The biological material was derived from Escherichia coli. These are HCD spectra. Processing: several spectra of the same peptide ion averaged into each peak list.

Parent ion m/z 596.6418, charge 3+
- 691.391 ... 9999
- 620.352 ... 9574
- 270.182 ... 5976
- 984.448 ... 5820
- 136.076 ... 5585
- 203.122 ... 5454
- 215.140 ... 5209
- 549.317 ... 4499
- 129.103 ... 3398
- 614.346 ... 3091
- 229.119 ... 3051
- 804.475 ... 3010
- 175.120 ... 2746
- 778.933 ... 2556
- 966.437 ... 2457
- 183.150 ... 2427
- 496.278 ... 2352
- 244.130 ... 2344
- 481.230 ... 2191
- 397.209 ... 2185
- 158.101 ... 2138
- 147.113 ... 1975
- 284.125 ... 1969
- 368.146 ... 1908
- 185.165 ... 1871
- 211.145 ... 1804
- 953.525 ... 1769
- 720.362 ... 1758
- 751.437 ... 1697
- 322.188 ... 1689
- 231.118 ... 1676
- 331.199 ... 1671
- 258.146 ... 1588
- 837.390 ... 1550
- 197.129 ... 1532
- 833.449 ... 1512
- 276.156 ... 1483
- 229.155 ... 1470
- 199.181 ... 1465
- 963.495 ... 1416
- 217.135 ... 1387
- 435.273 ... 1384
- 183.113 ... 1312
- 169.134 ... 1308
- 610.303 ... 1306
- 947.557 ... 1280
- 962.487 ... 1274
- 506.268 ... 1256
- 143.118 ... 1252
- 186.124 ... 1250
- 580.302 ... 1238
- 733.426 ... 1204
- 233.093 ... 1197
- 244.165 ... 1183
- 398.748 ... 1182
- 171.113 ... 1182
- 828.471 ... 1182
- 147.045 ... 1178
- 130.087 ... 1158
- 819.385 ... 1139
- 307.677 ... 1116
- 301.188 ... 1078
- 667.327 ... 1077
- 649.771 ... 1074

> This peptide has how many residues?
Number of residues: 16.

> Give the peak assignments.
- 175.120: y1
- 199.181: a2
- 322.188: y2
- 435.273: y3
- 549.317: y4
- 610.303: b5
- 620.352: y5
- 667.327: b6
- 691.391: y6
- 804.475: y7
- 837.390: b8-H2O
- 966.437: b9-H2O
- 984.448: b9

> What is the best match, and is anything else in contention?
ILDHMGSTELAANLFR [0.99]

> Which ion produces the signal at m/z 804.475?
Peak m/z 804.475 -> y7: the last 7 residues (LAANLFR), charge 1+.

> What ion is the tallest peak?
m/z 691.391 is y6: the last 6 residues (AANLFR), charge 1+.

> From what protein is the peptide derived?
DNA damage-inducible protein D (dinD, P23840), residues 194 to 209.